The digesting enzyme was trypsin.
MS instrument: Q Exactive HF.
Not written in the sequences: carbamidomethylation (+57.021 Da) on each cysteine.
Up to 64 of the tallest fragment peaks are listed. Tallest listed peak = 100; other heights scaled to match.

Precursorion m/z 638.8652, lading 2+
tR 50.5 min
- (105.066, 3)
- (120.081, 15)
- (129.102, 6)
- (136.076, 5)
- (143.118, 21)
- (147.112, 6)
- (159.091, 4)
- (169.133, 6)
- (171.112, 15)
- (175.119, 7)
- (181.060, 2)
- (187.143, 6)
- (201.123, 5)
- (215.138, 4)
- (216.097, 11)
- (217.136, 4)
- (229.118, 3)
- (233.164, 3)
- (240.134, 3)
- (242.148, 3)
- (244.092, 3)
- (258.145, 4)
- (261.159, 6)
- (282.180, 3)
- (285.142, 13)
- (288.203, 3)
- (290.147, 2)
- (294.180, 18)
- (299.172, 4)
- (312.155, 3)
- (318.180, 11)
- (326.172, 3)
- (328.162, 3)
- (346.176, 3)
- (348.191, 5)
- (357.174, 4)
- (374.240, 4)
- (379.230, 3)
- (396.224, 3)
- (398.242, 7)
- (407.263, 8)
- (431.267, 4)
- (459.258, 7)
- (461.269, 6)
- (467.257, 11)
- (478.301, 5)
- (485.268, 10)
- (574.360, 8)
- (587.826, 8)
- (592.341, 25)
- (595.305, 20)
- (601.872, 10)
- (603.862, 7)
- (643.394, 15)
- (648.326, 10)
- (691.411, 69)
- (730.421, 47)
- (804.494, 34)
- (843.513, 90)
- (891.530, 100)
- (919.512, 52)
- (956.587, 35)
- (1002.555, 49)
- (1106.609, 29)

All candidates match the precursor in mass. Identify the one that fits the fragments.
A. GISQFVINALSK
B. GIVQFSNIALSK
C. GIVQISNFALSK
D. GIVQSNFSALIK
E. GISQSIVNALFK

Choice E, GISQSIVNALFK. For the b and y ions, the match counts are 5 for A, 4 for B, 4 for C, 5 for D and 11 for E.

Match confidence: very high, 99%
Identified fragments:
- imm. F, 120.081
- y1-H2O, 129.102
- a2, 143.118
- y1, 147.112
- b2, 171.112
- int. IS, 201.123
- int. SQ, 216.097
- int. LF-CO, 233.164
- b3-H2O, 240.134
- b3, 258.145
- int. LF, 261.159
- y2, 294.180
- int. NAL, 299.172
- int. IVNA, 398.242
- y3, 407.263
- y4, 478.301
- y5, 592.341
- y6, 691.411
- y7, 804.494
- y8, 891.530
- y9-NH3, 1002.555
- y10, 1106.609